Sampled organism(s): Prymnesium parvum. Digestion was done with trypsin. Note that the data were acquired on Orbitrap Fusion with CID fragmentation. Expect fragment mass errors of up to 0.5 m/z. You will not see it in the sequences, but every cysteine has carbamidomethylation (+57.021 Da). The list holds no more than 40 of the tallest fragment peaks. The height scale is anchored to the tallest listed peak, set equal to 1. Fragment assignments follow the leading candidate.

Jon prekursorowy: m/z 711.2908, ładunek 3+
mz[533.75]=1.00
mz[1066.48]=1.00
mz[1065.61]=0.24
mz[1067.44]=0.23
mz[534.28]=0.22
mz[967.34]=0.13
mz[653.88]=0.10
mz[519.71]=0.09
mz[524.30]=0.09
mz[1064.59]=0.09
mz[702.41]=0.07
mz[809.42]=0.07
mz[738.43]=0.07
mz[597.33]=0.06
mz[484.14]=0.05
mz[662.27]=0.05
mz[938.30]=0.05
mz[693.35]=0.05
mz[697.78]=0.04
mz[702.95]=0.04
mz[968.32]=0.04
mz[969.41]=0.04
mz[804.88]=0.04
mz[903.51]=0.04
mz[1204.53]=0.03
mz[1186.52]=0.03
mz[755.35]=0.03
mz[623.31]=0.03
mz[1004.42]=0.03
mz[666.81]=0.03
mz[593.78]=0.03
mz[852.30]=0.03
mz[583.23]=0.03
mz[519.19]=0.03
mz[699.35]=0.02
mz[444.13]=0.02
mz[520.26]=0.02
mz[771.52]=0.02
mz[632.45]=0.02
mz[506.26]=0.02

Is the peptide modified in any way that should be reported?
No reportable modification.

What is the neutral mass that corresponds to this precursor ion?
Mass (neutral) 2130.851 Da, computed as (m/z − 1.00728) × 3.

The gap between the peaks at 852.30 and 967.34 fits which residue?
The peaks are 115.04 apart, matching aspartate (D) with residue mass 115.03.

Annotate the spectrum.
524.30 is y4, 623.31 is y5 +V, 738.43 is y6 +D, 809.42 is y7 +A, 583.23 is y10(2+) +VPC, 852.30 is b7, 967.34 is b8 +D, 662.27 is b11(2+) +VPC, 697.78 is b12(2+) +A, 755.35 is b13(2+) +D, 533.75 is y9(2+) or b9(2+), 1066.48 is y9 or b9, 968.32 is b8 M+1

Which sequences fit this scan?
KFDDEGCDVPCADVDAYR
Reliability: 0.99
Could also be: -

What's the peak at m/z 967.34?
That peak, m/z 967.34, is b8: the first 8 residues (KFDDEGCD), charge 1+.

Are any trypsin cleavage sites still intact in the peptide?
1 missed, following K1.

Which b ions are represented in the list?
b7, b8, b11, b12 and b13.